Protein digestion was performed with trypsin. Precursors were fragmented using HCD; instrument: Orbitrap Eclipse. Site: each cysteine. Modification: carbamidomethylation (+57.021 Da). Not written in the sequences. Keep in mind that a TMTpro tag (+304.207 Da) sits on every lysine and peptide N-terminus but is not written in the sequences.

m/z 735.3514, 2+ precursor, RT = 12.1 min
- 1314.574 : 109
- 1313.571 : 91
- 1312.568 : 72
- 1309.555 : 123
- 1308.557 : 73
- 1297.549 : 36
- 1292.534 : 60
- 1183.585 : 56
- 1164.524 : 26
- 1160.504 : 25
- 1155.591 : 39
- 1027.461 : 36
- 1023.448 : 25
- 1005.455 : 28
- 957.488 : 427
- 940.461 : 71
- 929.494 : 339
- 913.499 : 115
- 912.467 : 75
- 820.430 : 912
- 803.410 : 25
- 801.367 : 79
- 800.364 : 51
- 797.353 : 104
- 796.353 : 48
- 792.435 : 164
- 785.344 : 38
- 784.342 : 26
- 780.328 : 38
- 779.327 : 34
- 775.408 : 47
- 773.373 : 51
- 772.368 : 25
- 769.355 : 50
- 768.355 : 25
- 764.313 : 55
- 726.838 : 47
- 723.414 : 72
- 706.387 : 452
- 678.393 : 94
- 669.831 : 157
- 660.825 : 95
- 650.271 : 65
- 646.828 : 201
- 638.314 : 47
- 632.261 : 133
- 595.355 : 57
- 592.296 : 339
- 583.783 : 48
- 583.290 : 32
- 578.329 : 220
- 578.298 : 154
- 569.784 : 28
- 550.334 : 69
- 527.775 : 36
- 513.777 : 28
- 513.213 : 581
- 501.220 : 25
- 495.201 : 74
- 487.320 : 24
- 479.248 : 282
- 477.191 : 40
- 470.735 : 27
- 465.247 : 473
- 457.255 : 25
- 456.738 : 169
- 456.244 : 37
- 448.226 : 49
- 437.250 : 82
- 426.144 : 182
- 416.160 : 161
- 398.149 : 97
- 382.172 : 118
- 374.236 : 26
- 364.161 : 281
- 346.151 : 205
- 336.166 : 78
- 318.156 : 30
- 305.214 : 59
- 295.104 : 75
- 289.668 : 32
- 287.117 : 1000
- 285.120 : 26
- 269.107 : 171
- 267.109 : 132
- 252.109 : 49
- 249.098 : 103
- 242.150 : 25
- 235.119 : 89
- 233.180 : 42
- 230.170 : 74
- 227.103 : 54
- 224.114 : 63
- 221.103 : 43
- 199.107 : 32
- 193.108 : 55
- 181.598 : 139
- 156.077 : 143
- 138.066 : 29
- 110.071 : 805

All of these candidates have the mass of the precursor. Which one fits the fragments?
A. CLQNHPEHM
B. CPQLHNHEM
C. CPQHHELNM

It's A: CLQNHPEHM. b and y ion matches: 16 for A, 8 for B and 4 for C.

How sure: 0.99
Peak labels: 287.117 y2 | 820.430 b4 | 110.071 immonium H | 513.213 y4 | 465.247 b1 | 706.387 b3 | 957.488 b5 | 592.296 b7^2+ | 929.494 a5 | 479.248 b5^2+ | 364.161 internal-HPE | 578.329 b2 | 346.151 internal-HPE-18 | 269.107 y2-18 | 792.435 a4 | 416.160 y3 | 632.261 y5-18 | 267.109 internal-EH | 249.098 internal-EH-18 | 398.149 y3-18 | 660.825 b8^2+ | 678.393 a3 | 235.119 internal-HP | 437.250 a1 | 495.201 y4-18 | 940.461 b5-17 | 550.334 a2 | 650.271 y5 | 224.114 internal-NH-28 | 305.214 intact tag | 1183.585 b7 | 764.313 y6 | 227.103 internal-PE | 252.109 internal-NH | 583.783 b7-17^2+ | 726.838 prec-17^2+ | 1155.591 a7 | 527.775 b6^2+ | 199.107 internal-PE-28 | 583.290 b7-18^2+ | 1005.455 y8 | 470.735 b5-17^2+ | 242.150 internal-LQ | 803.410 b4-17 | 501.220 internal-HPEH